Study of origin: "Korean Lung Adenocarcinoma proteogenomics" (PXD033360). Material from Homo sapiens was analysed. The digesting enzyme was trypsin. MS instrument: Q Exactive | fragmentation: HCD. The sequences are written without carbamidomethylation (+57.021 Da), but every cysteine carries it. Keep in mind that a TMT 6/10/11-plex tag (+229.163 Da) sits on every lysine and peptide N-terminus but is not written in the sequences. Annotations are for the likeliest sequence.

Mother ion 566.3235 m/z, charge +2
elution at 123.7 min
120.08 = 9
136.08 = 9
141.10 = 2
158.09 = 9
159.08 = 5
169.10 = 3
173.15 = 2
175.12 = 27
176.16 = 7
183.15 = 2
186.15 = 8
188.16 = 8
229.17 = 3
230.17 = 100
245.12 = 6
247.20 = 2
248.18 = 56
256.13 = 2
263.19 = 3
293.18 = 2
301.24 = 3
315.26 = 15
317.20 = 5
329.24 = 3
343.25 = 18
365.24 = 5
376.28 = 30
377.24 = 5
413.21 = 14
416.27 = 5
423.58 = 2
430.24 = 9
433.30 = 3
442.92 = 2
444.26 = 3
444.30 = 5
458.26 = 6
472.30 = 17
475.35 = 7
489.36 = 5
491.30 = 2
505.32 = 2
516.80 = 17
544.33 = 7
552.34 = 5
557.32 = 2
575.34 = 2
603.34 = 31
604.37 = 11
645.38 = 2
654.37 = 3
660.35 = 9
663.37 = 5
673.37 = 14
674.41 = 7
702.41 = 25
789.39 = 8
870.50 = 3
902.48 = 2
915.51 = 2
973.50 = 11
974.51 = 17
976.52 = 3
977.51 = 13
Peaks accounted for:
- y1, 175.12
- y4, 430.24
- y6, 660.35
- y7, 789.39
- b1, 343.25
- b2, 472.30
- b3, 603.34
- b4, 702.41
- b6, 870.50
- y1-NH3, 158.09
- y2-NH3, 245.12
- y4-NH3, 413.21
- a1, 315.26
- a2, 444.30
- a3, 575.34
- a4, 674.41
- parent-H2O++, 557.32
- PAS internal, 256.13
- whole tag, 230.17
Peptide call: LEMVPASR (confidence 98%)
Calculated mass: 1130.6321 Da | Error: +0.3 ppm | Explained intensity: 49% | Bond coverage: 6 of 7 | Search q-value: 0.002 | Source protein: Tether containing UBX domain for GLUT4 (ASPSCR1, Q9BZE9) | Position in protein: 76-83 | Neutral mass: 1130.632 Da | Stretches of unproven order: P5-A6